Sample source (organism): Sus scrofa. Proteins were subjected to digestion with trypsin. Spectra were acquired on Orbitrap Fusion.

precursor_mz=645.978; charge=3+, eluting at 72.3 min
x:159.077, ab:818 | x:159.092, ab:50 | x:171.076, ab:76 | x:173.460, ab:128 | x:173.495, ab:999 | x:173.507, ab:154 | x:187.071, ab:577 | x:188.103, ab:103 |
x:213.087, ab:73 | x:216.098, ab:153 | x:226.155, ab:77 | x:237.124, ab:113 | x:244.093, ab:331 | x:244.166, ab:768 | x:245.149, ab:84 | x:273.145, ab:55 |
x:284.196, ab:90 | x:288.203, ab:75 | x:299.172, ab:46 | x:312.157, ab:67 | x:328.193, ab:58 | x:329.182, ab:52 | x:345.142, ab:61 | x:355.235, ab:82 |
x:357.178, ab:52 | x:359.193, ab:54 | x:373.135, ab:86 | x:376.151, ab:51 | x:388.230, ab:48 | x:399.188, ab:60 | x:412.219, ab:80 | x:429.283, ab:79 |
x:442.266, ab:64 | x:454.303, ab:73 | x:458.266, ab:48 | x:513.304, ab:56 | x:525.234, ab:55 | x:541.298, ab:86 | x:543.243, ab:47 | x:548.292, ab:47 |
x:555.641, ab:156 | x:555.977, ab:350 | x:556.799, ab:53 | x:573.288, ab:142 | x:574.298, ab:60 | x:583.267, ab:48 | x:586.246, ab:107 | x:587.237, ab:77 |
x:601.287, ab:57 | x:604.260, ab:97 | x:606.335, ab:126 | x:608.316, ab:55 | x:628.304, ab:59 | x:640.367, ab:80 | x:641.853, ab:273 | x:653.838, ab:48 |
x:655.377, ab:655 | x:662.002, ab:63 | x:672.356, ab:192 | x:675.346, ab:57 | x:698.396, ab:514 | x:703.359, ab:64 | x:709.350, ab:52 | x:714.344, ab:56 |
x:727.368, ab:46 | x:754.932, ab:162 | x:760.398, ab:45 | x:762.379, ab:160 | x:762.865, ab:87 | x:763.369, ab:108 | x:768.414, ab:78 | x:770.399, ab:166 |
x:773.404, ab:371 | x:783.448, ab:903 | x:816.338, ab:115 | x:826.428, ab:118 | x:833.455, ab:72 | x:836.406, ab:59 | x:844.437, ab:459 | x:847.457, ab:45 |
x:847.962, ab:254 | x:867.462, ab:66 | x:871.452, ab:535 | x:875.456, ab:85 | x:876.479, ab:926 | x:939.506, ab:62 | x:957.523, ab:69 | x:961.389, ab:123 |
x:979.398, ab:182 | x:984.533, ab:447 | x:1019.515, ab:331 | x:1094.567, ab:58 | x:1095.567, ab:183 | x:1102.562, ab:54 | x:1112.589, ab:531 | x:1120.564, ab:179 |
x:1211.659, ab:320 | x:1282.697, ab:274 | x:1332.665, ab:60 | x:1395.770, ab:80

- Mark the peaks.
  188.103 = a2; 216.098 = b2; 226.155 = y2-H2O; 244.166 = y2; 359.193 = y3; 458.266 = y4; 573.288 = y5; 586.246 = b6-H2O; 587.237 = b6-NH3; 604.260 = b6; 672.356 = y6; 773.404 = y7; 816.338 = b8; 826.428 = y8-H2O; 844.437 = y8; 957.523 = y9; 961.389 = b9-H2O; 979.398 = b9; 1332.665 = y12

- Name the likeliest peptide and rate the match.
  NTSTEAPDYLATVDVDPK
Match probability: 0.99
Looks chimeric with: DAGEGLLAVQITDPEGKPK, charge 3, m/z 646.68; its peaks: 187.071 = b2; 244.093 = b3; 373.135 = b4; 429.283 = y4; 543.243 = b6; 655.377 = y6; 727.368 = b8; 770.399 = y7; 871.452 = y8; 984.533 = y9; 1112.589 = y10; 1211.659 = y11; 1282.697 = y12